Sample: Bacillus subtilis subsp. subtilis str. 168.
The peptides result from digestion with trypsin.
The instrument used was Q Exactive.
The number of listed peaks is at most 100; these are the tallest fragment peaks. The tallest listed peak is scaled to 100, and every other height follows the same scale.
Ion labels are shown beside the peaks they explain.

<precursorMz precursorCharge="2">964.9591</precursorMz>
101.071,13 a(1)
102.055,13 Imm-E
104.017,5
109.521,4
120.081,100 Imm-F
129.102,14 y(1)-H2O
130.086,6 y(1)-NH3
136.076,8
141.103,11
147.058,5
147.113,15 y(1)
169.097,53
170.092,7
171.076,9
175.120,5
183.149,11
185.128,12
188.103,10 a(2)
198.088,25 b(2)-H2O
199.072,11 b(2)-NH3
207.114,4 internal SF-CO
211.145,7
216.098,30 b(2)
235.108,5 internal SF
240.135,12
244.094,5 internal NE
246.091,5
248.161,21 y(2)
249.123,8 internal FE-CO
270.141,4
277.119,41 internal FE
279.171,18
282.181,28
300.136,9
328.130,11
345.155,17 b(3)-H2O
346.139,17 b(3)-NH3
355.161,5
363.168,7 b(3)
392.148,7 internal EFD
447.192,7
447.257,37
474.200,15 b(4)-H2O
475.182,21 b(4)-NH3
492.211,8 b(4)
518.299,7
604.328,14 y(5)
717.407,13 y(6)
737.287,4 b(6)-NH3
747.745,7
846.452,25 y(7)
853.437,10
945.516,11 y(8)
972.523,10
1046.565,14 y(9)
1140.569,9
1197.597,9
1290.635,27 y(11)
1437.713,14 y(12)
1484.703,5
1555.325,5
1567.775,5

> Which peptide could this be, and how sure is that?
QSFEFDETVELNELTK
Confidence: near certain, 99%

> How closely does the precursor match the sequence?
Theoretical m/z 964.9598; mass error -0.8 ppm.

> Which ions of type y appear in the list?
y1, y2, y5, y6, y7, y8, y9, y11 and y12.

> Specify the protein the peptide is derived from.
Uncharacterized protein YlbN (ylbN, O34445), residues 14 to 29.

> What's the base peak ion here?
Identity of m/z 120.081: Imm-F - the immonium ion of phenylalanine.